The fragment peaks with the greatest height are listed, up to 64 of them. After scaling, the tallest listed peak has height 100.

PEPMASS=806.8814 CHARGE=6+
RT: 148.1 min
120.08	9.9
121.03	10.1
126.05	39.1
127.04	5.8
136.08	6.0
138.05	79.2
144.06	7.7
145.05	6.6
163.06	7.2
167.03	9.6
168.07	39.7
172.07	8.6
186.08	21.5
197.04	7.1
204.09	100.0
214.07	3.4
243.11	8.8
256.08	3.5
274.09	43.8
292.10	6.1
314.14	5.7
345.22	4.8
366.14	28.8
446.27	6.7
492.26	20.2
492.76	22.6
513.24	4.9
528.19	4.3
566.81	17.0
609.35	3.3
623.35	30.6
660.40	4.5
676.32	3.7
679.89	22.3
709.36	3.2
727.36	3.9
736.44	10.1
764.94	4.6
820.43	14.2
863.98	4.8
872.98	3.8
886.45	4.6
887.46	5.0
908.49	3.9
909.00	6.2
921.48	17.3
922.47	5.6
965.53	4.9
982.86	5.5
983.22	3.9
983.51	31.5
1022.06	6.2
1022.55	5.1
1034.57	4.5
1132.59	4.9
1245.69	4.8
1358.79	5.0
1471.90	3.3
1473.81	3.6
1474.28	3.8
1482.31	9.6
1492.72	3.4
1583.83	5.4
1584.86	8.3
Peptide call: LSLHRPALEDLLLGSEAN(HexNAc3Hex6NeuAc1)LTC(cam)TLTGLR, probability 0.90
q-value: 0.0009; Order not fixed by the main ion series: L1-D10, S15-E16, T22-L23, G25-R27
Assigned peaks:
  345.22 y3
  446.27 y4
  660.40 y6
  820.43 y7
  921.48 y8
  1034.57 y9
  1492.72 y14
  1132.59 b10
  566.81 b10^2
  1245.69 b11
  623.35 b11^2
  1358.79 b12
  679.89 b12^2
  736.44 b13^2
  764.94 b14^2
  872.98 b16^2
  908.49 b17^2
  965.53 b18^2
  1022.06 b19^2
  709.36 y13-H2O^2
  863.98 b16-H2O^2
  138.05 ox HexNAc fragment
  144.06 ox HexNAc fragment
  168.07 ox HexNAc-2H2O
  186.08 ox HexNAc-H2O
  204.09 ox HexNAc
  274.09 ox NeuAc-H2O
  292.10 ox NeuAc
  366.14 ox HexHexNAc
  528.19 ox Hex2HexNAc
  1482.31 Y0^2
  1583.83 Y1^2
  909.00 b17^2 M+1

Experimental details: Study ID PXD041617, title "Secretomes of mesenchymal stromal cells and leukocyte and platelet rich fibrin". Species sampled: Homo sapiens. The study compares the secreted proteome of human bone marrow mesenchymal stromal cells with that of leukocyte- and platelet-rich fibrin, an established growth-factor therapy, in the context of wound healing and regeneration. Conditioned media from three donors per group were analysed by label-free quantitative proteomics, with an additional pooled sample per group. Sample details: material: L-PRF conditioned medium; extract: conditioned medium, 3 kDa ultrafiltration. Protease: trypsin. MS2 spectra: HCD, acquired on LTQ Orbitrap Elite.